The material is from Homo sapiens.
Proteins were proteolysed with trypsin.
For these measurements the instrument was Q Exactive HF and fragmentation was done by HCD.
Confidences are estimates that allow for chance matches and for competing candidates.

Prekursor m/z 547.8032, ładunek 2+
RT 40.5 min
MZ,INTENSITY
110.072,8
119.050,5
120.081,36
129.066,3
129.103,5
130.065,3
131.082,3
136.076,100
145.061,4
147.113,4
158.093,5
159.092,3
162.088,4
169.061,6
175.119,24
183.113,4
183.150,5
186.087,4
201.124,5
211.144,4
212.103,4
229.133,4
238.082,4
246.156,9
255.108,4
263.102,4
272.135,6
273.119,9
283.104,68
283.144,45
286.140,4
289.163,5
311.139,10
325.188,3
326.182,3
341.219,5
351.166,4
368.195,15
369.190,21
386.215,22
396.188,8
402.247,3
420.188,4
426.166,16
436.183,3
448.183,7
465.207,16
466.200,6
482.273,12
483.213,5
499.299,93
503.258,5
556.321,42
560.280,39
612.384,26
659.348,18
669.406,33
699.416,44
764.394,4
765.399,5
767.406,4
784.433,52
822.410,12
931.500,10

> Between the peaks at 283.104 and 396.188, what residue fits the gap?
Subtraction gives 113.084, which matches the residue mass of leucine or isoleucine (L/I) (113.084).

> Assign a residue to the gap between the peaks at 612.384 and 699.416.
Taking the difference yields 87.032, in agreement with serine (S), residue mass 87.032.

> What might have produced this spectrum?
(pyro)-QGNLSLPLNR
Certainty: 0.99

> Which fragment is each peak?
175.12 = y1 | 289.16 = y2 | 402.25 = y3 | 499.30 = y4 | 612.38 = y5 | 699.42 = y6 | 169.06 = b2 | 283.10 = b3 | 396.19 = b4 | 158.09 = y1-NH3 | 272.14 = y2-NH3 | 482.27 = y4-NH3 | 465.21 = b5-H2O | 255.11 = a3 | 368.20 = a4 | 325.19 = int. PLN
Another precursor seems to contribute: YFDLGLPNR, charge 2, m/z 547.78; its peaks: 311.14 = b2 | 386.22 = y3 | 426.17 = b3 | 556.32 = y5 | 669.41 = y6 | 784.43 = y7 | 931.50 = y8